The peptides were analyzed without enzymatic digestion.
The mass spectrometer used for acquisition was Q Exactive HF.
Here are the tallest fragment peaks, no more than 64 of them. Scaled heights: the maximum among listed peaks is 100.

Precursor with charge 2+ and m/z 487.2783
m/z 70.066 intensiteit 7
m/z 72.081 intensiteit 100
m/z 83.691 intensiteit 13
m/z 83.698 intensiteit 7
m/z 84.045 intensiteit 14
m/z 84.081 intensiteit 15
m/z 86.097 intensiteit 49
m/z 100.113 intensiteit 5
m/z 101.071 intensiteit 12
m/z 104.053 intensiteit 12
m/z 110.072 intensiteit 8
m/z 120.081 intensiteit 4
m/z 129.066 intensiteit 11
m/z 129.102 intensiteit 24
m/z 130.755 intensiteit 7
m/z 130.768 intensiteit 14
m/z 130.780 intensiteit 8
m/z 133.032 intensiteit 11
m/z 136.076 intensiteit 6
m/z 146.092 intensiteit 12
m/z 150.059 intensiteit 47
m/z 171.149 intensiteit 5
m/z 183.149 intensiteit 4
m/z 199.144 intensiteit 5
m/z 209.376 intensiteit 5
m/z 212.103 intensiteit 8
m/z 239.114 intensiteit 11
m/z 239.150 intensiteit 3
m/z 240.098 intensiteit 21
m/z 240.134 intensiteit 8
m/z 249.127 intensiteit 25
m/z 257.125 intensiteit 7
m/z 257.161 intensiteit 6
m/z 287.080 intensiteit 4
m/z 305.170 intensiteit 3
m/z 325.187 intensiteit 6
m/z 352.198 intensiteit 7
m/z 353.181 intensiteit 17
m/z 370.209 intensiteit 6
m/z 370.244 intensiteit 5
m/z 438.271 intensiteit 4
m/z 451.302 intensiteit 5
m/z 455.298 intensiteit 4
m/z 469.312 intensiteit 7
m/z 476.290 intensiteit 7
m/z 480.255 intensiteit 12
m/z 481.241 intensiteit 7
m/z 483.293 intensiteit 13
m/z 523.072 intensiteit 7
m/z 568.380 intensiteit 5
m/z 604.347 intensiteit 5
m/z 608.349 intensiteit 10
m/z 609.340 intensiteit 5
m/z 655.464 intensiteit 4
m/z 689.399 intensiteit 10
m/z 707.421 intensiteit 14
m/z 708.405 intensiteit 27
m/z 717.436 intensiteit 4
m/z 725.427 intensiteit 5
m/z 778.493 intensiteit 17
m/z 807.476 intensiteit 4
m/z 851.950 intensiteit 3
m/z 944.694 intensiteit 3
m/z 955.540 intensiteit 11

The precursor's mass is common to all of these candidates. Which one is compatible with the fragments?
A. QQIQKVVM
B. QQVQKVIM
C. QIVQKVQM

The answer is A, QQIQKVVM. b and y ions that find a matching peak: 8 for A, 3 for B and 1 for C.

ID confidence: 99%
Matched peaks: 72.08 -> imm V, 84.05 -> imm Q-NH3, 84.08 -> imm K-NH3, 86.10 -> imm L/I, 101.07 -> a1+, 104.05 -> imm M, 150.06 -> y1+, 171.15 -> internal VV-CO, 199.14 -> internal VV, 239.11 -> b2-H2O+, 240.10 -> b2-NH3+, 249.13 -> y2+, 257.13 -> b2+, 257.16 -> internal QK, 305.17 -> b5-NH3++, 352.20 -> b3-H2O+, 353.18 -> b3-NH3+, 370.21 -> b3+, 370.24 -> internal IQK, 455.30 -> internal QKVV, 469.31 -> internal IQKV, 476.29 -> y4+, 480.26 -> b4-H2O+, 481.24 -> b4-NH3+, 604.35 -> y5+, 608.35 -> b5-H2O+, 609.34 -> b5-NH3+, 707.42 -> b6-H2O+, 708.41 -> b6-NH3+, 717.44 -> y6+, 725.43 -> b6+, 807.48 -> b7-NH3+